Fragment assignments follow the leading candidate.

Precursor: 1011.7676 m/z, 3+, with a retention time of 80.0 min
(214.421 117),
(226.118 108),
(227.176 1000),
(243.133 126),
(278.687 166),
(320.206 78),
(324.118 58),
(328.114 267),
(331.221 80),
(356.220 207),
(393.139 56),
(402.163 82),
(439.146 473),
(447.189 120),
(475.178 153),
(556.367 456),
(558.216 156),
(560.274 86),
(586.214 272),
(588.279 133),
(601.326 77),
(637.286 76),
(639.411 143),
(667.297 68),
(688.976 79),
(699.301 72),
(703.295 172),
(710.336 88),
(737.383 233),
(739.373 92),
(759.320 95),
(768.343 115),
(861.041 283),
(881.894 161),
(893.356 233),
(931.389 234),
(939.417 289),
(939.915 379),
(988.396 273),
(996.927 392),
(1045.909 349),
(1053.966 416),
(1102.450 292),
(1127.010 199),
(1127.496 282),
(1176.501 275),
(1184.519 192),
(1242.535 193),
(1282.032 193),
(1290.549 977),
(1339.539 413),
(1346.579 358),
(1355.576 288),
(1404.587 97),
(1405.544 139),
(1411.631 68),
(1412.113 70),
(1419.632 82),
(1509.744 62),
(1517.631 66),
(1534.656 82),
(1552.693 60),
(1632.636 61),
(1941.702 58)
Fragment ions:
y2 +RR	331.221
y4 +PK	556.367
y4 2+	278.687
y5 +T(ph)	737.383
y9 2+	637.286
y11 +ED	1517.631
y11 2+	759.320
y12 +D	1632.636
y15 2+ +DLD	988.396
y16 2+ +D	1045.909
y17 2+ +L	1102.450
y21 2+	1339.539
b2 +II	227.176
b3 +E	356.220
y5-H3PO4	639.411
y5-H3PO4 2+	320.206
y11-H3PO4	1419.632
y11-H3PO4 2+	710.336
y12-H3PO4	1534.656
y14-H3PO4 2+	881.894
y15-H3PO4 2+	939.417
y16-H3PO4 2+	996.927
y18-H3PO4 2+	1127.010
y19-H3PO4 2+	1184.519
y20-H2O 2+	1282.032
y21-H3PO4 2+	1290.549
y23-H3PO4 2+	1411.631
int. IE	243.133
int. PDD	328.114
int. PDDFLD	703.295
y15-H3PO4 2+ M+1	939.915
Sequence: IIEPDDFLDDLDDEDYEEDT(ph)PKRR
Probability: 99%
Formula: C126H190N31O54P | Monoisotopic mass: 3032.2812 Da | Backbone bonds with an ion: 11 of 23 | Organism: Mus musculus | Order not fixed by the main ion series: P4-F7, D10-D12, E14-D15, Y16-D19, P21-K22

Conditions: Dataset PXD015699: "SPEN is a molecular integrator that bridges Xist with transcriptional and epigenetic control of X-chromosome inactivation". The sample under study is from Mus musculus. Digestion was done with trypsin. Setup: Q Exactive HF-X, HCD.